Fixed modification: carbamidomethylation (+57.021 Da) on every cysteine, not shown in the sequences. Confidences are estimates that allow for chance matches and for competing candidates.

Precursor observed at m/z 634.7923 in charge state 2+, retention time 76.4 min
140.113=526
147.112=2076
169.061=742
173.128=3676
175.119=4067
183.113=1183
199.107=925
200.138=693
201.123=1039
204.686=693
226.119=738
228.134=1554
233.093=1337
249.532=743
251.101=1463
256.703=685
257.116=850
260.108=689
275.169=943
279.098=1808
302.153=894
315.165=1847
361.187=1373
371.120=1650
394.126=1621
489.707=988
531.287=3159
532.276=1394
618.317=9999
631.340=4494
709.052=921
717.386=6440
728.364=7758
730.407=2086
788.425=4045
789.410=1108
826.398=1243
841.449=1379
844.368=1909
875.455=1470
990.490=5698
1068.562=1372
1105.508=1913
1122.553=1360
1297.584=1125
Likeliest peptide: YDDSAVSGIADR
Confidence: 99%
Mods: none
Formula: C52H81N15O22
Precursor error: +1.6 ppm
Intensity explained: 48%
Protein: EF-hand domain-containing protein (B9G79_05675, A0A1Z3N6J7)
Protein's organism: Bdellovibrio bacteriovorus
Measured neutral mass: 1267.570 Da
Order not fixed by the main ion series: G8-I9, A10-D11
Labelled peaks:
140.113=526 = n/a
147.112=2076 = n/a
169.061=742 = n/a
173.128=3676 = n/a
175.119=4067 = y1
183.113=1183 = n/a
199.107=925 = n/a
200.138=693 = n/a
201.123=1039 = n/a
204.686=693 = n/a
226.119=738 = n/a
228.134=1554 = n/a
233.093=1337 = n/a
249.532=743 = n/a
251.101=1463 = a2
256.703=685 = n/a
257.116=850 = n/a
260.108=689 = n/a
275.169=943 = n/a
279.098=1808 = b2
302.153=894 = n/a
315.165=1847 = AVSG internal
361.187=1373 = y3
371.120=1650 = n/a
394.126=1621 = b3
489.707=988 = n/a
531.287=3159 = y5
532.276=1394 = n/a
618.317=9999 = y6
631.340=4494 = n/a
709.052=921 = n/a
717.386=6440 = y7
728.364=7758 = n/a
730.407=2086 = n/a
788.425=4045 = y8
789.410=1108 = n/a
826.398=1243 = n/a
841.449=1379 = n/a
844.368=1909 = n/a
875.455=1470 = y9
990.490=5698 = y10
1068.562=1372 = n/a
1105.508=1913 = y11
1122.553=1360 = n/a
1297.584=1125 = n/a

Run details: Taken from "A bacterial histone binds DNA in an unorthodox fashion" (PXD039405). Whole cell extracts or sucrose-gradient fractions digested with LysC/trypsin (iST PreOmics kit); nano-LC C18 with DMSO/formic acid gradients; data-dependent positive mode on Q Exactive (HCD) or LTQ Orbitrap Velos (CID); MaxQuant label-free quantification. Sample details: organism: Bdellovibrio bacteriovorus; material: cells; extract: whole cell extract; method: Q Exactive, HCD, 120 min gradient. Proteins were digested with trypsin. Which fragmentation method? HCD.